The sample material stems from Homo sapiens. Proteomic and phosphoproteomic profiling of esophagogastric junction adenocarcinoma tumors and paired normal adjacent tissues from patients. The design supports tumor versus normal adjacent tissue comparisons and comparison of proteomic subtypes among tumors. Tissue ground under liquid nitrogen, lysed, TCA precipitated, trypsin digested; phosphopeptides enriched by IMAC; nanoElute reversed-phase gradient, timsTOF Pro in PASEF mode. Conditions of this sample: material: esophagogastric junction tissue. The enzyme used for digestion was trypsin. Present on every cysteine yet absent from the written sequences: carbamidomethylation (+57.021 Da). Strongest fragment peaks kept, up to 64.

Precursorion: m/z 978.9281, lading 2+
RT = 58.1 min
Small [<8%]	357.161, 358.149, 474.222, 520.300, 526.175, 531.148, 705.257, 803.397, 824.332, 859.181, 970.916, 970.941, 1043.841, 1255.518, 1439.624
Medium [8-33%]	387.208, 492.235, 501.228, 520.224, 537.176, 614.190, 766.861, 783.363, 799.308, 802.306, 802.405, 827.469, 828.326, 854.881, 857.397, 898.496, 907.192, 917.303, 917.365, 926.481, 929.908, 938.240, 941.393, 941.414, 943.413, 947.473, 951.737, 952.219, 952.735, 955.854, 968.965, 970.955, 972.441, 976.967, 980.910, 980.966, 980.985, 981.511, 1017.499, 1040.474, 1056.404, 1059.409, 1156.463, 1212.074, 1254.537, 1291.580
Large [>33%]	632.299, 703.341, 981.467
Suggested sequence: [+26.0157]-LGCYFCNDVVAPGDSTR
Reliability: 0.40
Other candidates: none of these (0.60)
Observed mass: 1955.842 Da
Matched peaks: 357.161: b3, 520.224: b4, 537.176: internal-FCND, 632.299: y6, 703.341: y7, 802.405: y8, 1056.404: b8, 1254.537: b10